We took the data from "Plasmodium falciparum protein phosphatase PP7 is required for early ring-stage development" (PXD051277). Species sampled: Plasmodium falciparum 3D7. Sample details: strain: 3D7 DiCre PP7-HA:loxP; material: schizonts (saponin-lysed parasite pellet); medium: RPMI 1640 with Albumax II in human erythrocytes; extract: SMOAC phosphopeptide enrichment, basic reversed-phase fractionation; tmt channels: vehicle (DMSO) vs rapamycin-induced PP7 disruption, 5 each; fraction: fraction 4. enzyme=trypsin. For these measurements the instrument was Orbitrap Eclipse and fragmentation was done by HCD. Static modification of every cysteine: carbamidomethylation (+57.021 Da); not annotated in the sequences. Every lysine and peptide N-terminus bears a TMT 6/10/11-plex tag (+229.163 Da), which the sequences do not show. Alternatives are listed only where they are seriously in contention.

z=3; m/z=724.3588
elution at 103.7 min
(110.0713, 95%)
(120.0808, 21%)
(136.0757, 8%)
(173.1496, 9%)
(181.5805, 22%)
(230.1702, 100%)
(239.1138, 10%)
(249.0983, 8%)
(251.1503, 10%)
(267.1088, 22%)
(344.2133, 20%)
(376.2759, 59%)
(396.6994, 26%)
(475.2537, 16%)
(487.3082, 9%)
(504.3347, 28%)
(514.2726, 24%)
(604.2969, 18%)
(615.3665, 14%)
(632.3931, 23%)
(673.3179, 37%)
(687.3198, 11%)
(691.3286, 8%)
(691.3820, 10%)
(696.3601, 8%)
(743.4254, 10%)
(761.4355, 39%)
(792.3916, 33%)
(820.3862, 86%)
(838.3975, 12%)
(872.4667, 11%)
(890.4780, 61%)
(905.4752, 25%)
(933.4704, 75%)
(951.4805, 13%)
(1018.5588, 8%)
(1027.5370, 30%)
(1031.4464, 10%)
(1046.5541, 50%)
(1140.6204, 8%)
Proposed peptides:
1. NMES[+79.9663]FIIHEEQQK - confident
Modified residues: phosphorylation on S4; Formula: C86[13C]8H150N21[15N]2O31PS; Mass error: +0.5 ppm; Cleavages seen: 10 of 12; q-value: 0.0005; Measured neutral mass: 2170.055 Da
Assignments:
imm. H: 110.0713
imm. F: 120.0808
whole tag: 230.1702
internal-HE-CO: 239.1138
internal-HE-H2O: 249.0983
internal-IH: 251.1503
internal-HE: 267.1088
b1+: 344.2133
y1+: 376.2759
b2+: 475.2537
y2-NH3+: 487.3082
y2+: 504.3347
y6++: 514.2726
b3+: 604.2969
y3-NH3+: 615.3665
y3+: 632.3931
b4-H3PO4+: 673.3179
y4-H2O+: 743.4254
y4+: 761.4355
b5-H3PO4+: 820.3862
y5-H2O+: 872.4667
y5+: 890.4780
b6-H3PO4+: 933.4704
y6+: 1027.5370
b6+: 1031.4464
b7-H3PO4+: 1046.5541
y7+: 1140.6204